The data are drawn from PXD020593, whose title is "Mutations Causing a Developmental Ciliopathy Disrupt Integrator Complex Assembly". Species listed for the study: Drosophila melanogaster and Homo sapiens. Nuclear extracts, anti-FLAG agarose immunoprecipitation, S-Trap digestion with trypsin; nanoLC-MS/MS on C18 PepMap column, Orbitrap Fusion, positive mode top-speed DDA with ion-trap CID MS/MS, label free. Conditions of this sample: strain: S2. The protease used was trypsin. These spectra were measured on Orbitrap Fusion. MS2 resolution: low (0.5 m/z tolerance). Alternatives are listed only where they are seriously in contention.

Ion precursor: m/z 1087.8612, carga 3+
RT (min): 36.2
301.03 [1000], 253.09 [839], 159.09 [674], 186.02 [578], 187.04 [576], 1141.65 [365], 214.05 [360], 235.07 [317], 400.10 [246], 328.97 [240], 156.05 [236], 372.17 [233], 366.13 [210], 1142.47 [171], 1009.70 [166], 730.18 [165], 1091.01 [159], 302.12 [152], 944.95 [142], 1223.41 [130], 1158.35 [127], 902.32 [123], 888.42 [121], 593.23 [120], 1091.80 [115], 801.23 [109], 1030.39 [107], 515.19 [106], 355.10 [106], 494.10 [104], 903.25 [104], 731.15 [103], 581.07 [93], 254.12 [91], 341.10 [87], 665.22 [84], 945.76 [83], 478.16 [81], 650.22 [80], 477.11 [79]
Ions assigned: 156.05 (y1), 253.09 (y2), 366.13 (y3), 494.10 (y4), 593.23 (y5), 730.18 (y6), 801.23 (y7), 902.32 (y8), 1030.39 (y9), 888.42 (y15^2), 944.95 (y16^2), 1009.70 (y17^2), 1091.01 (y18^2), 1141.65 (y19^2), 1223.41 (y20^2), 301.03 (b3), 400.10 (b4), 515.19 (b5), 235.07 (y2-18), 477.11 (y4-17), 159.09 (a2)
Proposed peptide: SVNVDTSNYTYELFLEEVQQTAHVQLPH, probability 0.99
Calculated mass: 3260.5626 Da
Precursor mass error: -0.3 ppm
Explained intensity: 61%
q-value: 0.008
Precursor neutral mass: 3260.562 Da
Termini: one end was not made by the enzyme
Residues the ladder does not order: S1-N3, T6-N8, F14-Q19